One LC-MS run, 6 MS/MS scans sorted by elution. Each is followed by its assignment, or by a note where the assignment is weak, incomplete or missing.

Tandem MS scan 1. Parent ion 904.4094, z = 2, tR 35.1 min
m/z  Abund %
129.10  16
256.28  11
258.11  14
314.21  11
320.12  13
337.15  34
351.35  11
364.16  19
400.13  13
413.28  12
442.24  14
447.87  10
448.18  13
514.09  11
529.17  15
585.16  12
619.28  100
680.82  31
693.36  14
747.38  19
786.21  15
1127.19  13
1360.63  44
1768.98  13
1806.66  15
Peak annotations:
  364.16 y_3
  619.28 y_6
  747.38 y_7
  1360.63 y_12
  680.82 y_12^2
  320.12 b_3
  448.18 b_4
  129.10 y_1-H2O
Possible identities:
1. FGDQPC[Carbamidomethyl]DQLKPSAC[Carbamidomethyl]GK | 90%
Monoisotopic mass: 1806.8029 Da | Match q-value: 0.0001 | From protein: C-type lectin domain-containing protein (LOC115589121, A0A671TQJ0) | Position in protein: 185-200 | Species: Sparus aurata | Observed mass: 1806.804 Da

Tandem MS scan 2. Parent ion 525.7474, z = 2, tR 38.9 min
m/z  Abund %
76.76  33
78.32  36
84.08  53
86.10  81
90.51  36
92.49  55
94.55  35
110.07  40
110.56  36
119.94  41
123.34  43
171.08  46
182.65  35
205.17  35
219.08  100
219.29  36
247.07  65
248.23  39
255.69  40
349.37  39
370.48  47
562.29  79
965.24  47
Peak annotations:
  562.29 y_6
  247.07 b_2
  219.08 a_2
  86.10 L/I immonium
Possible identities:
1. DMELATASGR | 60%
2. something unlisted | 40%
Observed mass: 1049.480 Da

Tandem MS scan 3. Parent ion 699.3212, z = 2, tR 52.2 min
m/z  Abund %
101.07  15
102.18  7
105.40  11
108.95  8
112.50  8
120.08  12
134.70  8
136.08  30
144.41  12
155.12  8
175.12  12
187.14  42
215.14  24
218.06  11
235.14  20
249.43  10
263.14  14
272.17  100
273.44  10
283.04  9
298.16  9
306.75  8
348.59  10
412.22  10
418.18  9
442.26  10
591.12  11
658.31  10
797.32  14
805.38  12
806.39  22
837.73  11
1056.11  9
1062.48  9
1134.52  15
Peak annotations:
  175.12 y_1
  272.17 y_2
  797.32 y_6
  215.14 b_2
  187.14 a_2
  136.08 Y immonium
Possible identities:
1. TLVDTAYSC[Carbamidomethyl]DPR | 90%
Monoisotopic mass: 1396.6293 Da | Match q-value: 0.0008 | From protein: DnaJ homolog subfamily C member 2 (DNAJC2, A0A671YCL6) | Position in protein: 265-276 | Species: Sparus aurata | Observed mass: 1396.628 Da

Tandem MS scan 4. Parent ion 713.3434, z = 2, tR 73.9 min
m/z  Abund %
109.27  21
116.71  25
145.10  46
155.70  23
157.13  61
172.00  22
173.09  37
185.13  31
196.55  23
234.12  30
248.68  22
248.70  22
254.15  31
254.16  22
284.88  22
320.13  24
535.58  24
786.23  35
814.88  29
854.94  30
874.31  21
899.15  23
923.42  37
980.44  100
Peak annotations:
  923.42 y_8
  980.44 y_9
  185.13 b_2
  157.13 a_2
Possible identities:
1. ALNFGGEESQFAR | 90%
Monoisotopic mass: 1424.6684 Da | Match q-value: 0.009 | From protein: Solute carrier family 7 member 3a (SLC7A3, A0A671VIH4) | Position in protein: 17-29 | Species: Sparus aurata | Observed mass: 1424.672 Da

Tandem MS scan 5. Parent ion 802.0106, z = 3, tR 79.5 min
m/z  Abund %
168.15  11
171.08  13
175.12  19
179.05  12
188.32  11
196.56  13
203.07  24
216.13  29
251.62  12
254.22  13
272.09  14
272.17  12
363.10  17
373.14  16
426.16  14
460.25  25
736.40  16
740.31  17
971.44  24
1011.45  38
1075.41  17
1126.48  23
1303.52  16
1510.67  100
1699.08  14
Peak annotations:
  175.12 y_1
  460.25 y_4
  736.40 y_6
  1011.45 y_8
  1126.48 y_9
  1510.67 y_12
  203.07 b_2
  363.10 b_3
  216.13 int SK
Possible identities:
1. SDC[Carbamidomethyl]TAGSSKPWTDC[Carbamidomethyl]DYLAVDR | 90%
Monoisotopic mass: 2403.0107 Da | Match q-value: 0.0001 | From protein: Cystatin kininogen-type domain-containing protein (kng1, A0A671TP38) | Position in protein: 89-109 | Species: Sparus aurata | Observed mass: 2403.010 Da

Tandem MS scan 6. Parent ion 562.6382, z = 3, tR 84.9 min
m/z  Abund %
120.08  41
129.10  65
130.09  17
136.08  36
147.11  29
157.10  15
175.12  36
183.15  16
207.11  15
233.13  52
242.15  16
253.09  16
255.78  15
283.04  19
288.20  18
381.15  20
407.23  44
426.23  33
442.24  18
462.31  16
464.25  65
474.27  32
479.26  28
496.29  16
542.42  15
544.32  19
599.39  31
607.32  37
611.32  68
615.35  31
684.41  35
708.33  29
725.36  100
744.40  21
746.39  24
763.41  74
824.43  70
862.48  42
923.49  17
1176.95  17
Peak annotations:
  147.11 y_1
  407.23 y_3
  464.25 y_4
  611.32 y_5
  725.36 y_6
  824.43 y_7
  923.49 y_8
  479.26 b_4
  607.32 b_5
  763.41 b_7
  862.48 b_8
  129.10 y_1-H2O
  130.09 y_1-NH3
  708.33 y_6-NH3
  157.10 int VG
  253.09 int HD
  381.15 int HDQ
  120.08 F immonium
  136.08 Y immonium
Possible identities:
1. LLHDQVGVVNFGPYK | 99%
Monoisotopic mass: 1684.8937 Da | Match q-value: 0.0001 | From protein: Coatomer subunit alpha (COPA, A0A671W9R9) | Position in protein: 940-954 | Species: Sparus aurata | Observed mass: 1684.893 Da

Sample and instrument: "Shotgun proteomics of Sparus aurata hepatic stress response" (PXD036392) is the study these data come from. The biological material was derived from Sparus aurata. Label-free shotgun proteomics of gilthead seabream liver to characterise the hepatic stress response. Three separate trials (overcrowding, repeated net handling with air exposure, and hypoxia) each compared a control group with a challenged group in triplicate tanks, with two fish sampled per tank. Proteins were cut into peptides with trypsin. The experiment used Q Exactive as its mass spectrometer.